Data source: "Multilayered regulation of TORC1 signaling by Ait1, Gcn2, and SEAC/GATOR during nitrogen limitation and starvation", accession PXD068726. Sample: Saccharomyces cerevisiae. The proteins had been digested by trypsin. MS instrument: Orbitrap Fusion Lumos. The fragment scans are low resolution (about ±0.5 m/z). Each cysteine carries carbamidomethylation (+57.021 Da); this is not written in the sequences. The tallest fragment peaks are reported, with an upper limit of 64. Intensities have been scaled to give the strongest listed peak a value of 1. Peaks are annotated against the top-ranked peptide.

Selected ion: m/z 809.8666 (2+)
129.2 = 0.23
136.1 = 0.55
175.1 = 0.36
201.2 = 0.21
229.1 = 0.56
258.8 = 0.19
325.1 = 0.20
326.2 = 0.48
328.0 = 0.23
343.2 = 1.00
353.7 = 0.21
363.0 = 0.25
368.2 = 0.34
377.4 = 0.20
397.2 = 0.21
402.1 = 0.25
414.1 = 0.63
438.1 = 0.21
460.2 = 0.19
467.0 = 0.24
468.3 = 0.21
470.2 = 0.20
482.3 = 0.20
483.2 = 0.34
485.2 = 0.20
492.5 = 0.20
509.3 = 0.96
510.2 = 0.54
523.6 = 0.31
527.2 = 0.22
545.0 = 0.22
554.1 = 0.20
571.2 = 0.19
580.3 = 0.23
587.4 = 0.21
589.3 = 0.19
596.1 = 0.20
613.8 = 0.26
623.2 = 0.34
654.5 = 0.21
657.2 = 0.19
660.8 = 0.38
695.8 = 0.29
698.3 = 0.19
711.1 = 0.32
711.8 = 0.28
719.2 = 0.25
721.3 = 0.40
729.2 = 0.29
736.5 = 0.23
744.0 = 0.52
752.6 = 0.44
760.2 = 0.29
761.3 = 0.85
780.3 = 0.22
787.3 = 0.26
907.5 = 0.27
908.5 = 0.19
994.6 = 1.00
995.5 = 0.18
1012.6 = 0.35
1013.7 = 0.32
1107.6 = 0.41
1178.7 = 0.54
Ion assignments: 343.2 -> y3 | 509.3 -> y5-H3PO4 | 414.1 -> b4 | 229.1 -> b2 | 326.2 -> b3-NH3 or y3-NH3 | 1107.6 -> y10-H3PO4 | 721.3 -> y6 | 175.1 -> y1 | 623.2 -> y6-H3PO4 | 695.8 -> y12²⁺ | 907.5 -> y8-H3PO4 | 527.2 -> b5 | 201.2 -> a2 | 397.2 -> b4-NH3 | 325.1 -> b3-H2O | 589.3 -> y5-H2O | 908.5 -> y8-H3PO4 M+1
Sequences that fit: {"NNNALSFHNPS[Phospho]PAR": 0.99}
Modifications: phosphorylation on S11; Elemental formula: C65H100N23O24P; Calculated monoisotopic mass: 1617.7049 Da; Mass error: +8.5 ppm; Explained intensity: 33%; Source protein: ATPase histone chaperone YTA7 (YTA7, P40340); Protein's organism: Saccharomyces cerevisiae; Observed mass: 1617.719 Da; Residues the ladder does not order: N3-A4, S6-H8, N9-S11, P12-A13